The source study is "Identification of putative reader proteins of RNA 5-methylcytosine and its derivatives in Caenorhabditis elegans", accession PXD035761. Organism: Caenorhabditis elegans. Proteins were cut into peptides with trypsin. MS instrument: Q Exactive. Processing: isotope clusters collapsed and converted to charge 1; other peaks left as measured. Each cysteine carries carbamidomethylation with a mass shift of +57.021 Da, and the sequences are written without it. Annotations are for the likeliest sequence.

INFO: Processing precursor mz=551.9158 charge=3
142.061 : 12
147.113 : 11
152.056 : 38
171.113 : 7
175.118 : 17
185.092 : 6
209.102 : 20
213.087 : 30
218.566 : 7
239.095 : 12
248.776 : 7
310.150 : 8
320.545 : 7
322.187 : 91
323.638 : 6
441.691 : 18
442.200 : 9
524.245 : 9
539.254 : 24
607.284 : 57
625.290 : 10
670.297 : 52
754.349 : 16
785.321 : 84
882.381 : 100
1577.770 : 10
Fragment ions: y1 +R 175.12; y4 +SNY 539.25; y5 +M 670.30; y6 +D 785.32; y7 +P 882.38; y7^2+ 441.69; b2 +AH 209.10; b3 +T 310.15; b5 +DV 524.25; b6 +T 625.29; b6-H2O 607.28; b7-H2O 754.35; int PD-CO 185.09; int PD 213.09
Proposed sequence: AHTDVTFPDMSNYR
ID confidence: confident, 99%
Modifications: none
Formula: C71H104N20O24S
Calculated monoisotopic mass: 1652.7253 Da
Cleavages seen: 9 of 13
From protein: Cytochrome b-c1 complex subunit Rieske, mitochondrial (isp-1, O44512)
Residues: 79-92
Organism: Caenorhabditis elegans
Residues the ladder does not order: A1-H2, D4-V5, S11-Y13